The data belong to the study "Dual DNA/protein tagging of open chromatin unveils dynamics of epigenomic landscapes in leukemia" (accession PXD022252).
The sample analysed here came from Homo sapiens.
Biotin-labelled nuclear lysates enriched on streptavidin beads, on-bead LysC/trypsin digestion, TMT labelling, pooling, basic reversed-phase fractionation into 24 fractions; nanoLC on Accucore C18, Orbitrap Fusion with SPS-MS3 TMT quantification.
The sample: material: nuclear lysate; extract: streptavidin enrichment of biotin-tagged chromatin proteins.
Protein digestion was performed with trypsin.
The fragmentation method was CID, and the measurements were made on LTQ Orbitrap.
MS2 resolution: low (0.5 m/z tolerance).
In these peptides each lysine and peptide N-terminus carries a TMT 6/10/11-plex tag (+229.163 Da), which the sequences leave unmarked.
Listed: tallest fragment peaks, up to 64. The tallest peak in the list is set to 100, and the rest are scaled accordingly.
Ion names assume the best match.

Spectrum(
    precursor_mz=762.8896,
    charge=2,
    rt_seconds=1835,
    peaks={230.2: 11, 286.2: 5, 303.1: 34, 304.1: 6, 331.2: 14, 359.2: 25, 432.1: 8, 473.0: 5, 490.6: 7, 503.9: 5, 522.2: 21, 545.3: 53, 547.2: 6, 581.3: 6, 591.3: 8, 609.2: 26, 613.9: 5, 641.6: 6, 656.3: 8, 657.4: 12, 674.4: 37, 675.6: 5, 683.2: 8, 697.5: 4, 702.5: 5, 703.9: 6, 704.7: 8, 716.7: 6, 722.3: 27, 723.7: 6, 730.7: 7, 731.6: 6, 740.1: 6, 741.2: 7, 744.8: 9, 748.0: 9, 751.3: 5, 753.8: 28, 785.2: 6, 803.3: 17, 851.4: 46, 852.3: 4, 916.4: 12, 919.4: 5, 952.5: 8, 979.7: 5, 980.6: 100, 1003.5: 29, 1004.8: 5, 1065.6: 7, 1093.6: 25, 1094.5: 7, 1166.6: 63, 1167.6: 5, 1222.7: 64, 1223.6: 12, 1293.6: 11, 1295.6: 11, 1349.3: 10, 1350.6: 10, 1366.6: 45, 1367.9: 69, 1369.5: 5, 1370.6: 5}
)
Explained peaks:
286.2	y3-NH3
303.1	y3
331.2	a1
359.2	b1
432.1	y4
522.2	b2
545.3	y5
581.3	a3
591.3	b3-H2O
609.2	b3
656.3	y6-H2O
657.4	y6-NH3
674.4	y6
675.6	y6 isotope
722.3	b4
753.8	precursor-H2O 2+
785.2	y7-H2O
803.3	y7
851.4	b5
852.3	b5 isotope
916.4	y8
952.5	a6
980.6	b6
1003.5	y9
1065.6	a7
1093.6	b7
1094.5	b7 isotope
1166.6	y10
1167.6	y10 isotope
1222.7	b8
1223.6	b8 isotope
1293.6	b9
1350.6	b10
Peptide call: EYSIEEIEAGR
P(correct): 0.99
Other contenders: none close
PTMs: only the fixed ones
Elemental formula: C63[13C]4H106N15[15N]O24
Calculated mass: 1523.7670 Da
Mass error: -1.6 ppm
Intensity explained: 71%
Order not fixed by the main ion series: none